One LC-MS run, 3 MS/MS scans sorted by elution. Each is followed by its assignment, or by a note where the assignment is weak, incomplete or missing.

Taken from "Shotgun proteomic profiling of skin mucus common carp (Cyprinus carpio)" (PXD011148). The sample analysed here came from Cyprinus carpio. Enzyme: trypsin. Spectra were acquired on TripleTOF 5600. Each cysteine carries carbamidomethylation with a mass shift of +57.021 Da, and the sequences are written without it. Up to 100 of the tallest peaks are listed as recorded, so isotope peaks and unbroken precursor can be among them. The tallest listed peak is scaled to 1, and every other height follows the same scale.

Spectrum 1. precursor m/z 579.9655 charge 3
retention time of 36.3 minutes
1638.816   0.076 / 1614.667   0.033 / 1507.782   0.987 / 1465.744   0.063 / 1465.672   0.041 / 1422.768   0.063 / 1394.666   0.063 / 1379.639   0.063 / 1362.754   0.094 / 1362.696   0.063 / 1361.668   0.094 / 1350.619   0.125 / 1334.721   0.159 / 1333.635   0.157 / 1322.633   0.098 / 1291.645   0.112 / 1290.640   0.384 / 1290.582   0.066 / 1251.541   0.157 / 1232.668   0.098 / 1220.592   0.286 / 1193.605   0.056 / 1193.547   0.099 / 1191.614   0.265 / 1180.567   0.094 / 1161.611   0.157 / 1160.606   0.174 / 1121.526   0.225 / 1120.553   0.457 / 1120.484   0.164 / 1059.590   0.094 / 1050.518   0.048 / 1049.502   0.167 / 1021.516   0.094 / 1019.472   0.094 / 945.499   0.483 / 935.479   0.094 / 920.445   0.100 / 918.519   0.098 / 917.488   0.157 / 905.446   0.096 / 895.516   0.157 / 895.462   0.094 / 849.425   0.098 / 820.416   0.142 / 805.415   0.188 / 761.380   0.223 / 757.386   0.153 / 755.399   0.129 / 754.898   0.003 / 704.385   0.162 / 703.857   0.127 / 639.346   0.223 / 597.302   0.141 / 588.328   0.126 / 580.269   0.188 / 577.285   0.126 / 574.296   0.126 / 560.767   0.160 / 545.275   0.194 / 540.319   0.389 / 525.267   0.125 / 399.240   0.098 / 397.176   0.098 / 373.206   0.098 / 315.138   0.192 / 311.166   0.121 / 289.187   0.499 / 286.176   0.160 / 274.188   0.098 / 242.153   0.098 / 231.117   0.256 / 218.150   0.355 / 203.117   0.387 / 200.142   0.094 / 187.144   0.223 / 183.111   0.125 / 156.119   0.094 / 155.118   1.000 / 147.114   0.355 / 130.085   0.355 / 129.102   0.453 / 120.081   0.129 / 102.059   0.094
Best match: VMTEIREQYEAVAAK
Est. probability: 0.99
Other candidates: none found
Chemical formula: C75H124N20O25S; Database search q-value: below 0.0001; Precursor neutral mass: 1736.875 Da
Peak labels: y13+ = 1507.782 | y3+ = 289.187 | y1-H2O+ = 129.102 | a2+ = 203.117 | y1-NH3+ = 130.085 | y1+ = 147.114 | y2+ = 218.150 | b2+ = 231.117 | y11++ = 639.346 | b11-NH3+ = 1333.635 | y12++ = 703.857 | b5+ = 574.296 | y6+ = 588.328 | b11+ = 1350.619 | a11+ = 1322.633 | y14+ = 1638.816

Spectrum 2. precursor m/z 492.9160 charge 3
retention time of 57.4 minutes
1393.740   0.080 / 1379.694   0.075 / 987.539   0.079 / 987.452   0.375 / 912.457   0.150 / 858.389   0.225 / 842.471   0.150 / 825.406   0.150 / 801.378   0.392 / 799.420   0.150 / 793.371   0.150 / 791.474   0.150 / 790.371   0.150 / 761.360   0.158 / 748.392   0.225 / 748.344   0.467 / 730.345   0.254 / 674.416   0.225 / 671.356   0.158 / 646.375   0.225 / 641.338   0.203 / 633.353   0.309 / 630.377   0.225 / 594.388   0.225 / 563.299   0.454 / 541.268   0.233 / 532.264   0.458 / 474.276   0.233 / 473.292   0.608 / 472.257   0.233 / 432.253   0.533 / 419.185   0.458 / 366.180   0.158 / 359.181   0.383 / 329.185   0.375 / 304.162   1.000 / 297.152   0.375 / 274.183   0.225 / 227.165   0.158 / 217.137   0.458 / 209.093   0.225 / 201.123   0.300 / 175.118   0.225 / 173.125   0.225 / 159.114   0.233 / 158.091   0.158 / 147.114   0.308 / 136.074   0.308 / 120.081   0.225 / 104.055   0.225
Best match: MINLSVADTIDER
Est. probability: 0.99
Other candidates: none found
Chemical formula: C61H105N17O23S; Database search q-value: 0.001; Precursor neutral mass: 1475.726 Da
Peak labels: y2+ = 304.162 | y6+ = 748.344 | a2+ = 217.137 | y3+ = 419.185 | y4+ = 532.264 | y7-H2O+ = 801.378 | b3+ = 359.181 | y9-H2O+ = 987.452 | y6-H2O+ = 730.345 | b4+ = 472.257 | b5-H2O+ = 541.268 | imm M = 104.055 | y1+ = 175.118 | b6-NH3+ = 641.338 | y1-NH3+ = 158.091

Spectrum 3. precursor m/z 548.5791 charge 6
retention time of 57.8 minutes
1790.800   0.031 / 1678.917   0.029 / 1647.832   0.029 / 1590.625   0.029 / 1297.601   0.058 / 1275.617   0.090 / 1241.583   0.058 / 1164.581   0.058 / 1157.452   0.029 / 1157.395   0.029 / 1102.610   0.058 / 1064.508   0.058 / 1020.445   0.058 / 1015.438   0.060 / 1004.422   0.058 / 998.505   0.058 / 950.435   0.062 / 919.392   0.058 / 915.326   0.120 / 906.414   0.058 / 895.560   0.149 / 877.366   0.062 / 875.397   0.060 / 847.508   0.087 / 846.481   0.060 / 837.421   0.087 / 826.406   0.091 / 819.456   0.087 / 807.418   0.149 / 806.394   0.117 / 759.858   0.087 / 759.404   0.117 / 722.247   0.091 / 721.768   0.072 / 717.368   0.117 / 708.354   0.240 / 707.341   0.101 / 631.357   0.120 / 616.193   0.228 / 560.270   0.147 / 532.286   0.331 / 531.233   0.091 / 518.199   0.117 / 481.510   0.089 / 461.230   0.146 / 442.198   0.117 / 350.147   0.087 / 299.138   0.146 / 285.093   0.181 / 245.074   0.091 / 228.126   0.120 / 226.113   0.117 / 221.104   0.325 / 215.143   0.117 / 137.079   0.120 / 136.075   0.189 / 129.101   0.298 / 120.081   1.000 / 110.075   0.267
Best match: M[+15.9949]HSEDSPDHHDHQFFFLDNKVFSYYK
Est. probability: 0.60
Other candidates: something else [0.40]
Precursor neutral mass: 3285.431 Da
Peak labels: imm F = 120.081 | b2-CH4SO+ = 221.104 | y1-H2O+ = 129.101 | b5+ = 616.193 | imm Y = 136.075 | y4+ = 560.270 | b8+ = 915.326 | y6+ = 806.394 | y5+ = 707.341 | int(PDH) = 350.147